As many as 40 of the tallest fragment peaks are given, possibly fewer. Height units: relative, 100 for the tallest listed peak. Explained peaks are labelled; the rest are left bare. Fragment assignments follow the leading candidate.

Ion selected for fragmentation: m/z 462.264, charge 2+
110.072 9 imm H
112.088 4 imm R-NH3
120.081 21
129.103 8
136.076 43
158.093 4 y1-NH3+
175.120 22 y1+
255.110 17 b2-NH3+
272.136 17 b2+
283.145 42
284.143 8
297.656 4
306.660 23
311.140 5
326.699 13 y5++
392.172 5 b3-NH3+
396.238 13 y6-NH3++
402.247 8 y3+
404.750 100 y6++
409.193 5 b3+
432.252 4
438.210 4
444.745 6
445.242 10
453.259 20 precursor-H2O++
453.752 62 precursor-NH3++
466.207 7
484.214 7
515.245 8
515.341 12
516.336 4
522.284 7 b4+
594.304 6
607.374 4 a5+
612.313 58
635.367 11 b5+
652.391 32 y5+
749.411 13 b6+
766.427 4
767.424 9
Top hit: DRHLINR - 99%
PTMs: none; Calculated mass: 922.5097 Da; Intensity explained: 55%; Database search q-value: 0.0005; Stretches of unproven order: none

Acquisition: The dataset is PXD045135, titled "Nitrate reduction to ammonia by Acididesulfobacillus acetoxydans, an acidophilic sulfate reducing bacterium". Source species: Acididesulfobacillus acetoxydans. Conditions of this sample: strain: DSM 29876; material: cells; medium: anoxic basal medium with glycerol and yeast extract; time: mid-exponential phase; treatment: nitrate as electron acceptor (20 mM nitrate). Proteolytic enzyme: trypsin. Which instrument and fragmentation? Orbitrap Exploris 480 and HCD.